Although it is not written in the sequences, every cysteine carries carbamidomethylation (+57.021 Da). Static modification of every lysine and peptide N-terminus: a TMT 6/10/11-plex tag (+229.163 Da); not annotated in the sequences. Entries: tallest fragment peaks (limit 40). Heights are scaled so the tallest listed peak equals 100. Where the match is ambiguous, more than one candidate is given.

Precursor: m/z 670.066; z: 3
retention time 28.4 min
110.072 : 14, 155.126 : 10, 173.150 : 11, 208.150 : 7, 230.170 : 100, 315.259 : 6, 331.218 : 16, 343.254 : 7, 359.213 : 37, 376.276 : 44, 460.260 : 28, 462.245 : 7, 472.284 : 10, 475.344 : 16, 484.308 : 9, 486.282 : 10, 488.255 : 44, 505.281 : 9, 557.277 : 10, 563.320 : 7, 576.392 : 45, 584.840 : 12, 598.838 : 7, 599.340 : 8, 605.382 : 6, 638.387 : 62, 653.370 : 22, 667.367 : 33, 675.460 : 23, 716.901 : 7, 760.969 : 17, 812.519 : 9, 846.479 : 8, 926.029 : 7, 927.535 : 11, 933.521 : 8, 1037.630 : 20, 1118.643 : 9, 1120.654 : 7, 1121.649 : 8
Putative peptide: EES[Dehydrated]GKPGAHVTVK
Est. probability: 0.90
Runners-up: -
Mods: dehydration on S3; Chemical formula: C81[13C]12H153N20[15N]3O25; Calculated monoisotopic mass: 2007.1722 Da; Backbone bonds with an ion: 10 of 12; Stretches of unproven order: G4-K5, P6-G7
Labelled peaks: y1 (376.276); y2 (475.344); y3 (576.392); y4 (675.460); y5 (812.519); y8 (1037.630); y11++ (760.969); b1 (359.213); b2 (488.255); b3 (557.277); b5++ (486.282); b7++ (563.320); b8++ (598.838); b9++ (667.367); b10++ (716.901); a1 (331.218); a2 (460.260); internal-PGAHV (462.245); internal-S[Dehydrated]GK (484.308); Imm-H (110.072); whole tag (230.170); b8++ isotope (599.340)

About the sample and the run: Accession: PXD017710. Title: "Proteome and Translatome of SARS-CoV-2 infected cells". The sample was taken from Homo sapiens. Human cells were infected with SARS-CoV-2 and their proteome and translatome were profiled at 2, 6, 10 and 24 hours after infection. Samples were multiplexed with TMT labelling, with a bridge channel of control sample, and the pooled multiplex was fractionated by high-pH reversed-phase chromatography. Conditions of this sample: run type: fraction series; material: cells; fraction: 7. The proteins had been digested by trypsin. Instrument used: Q Exactive HF. Fragmentation used: HCD.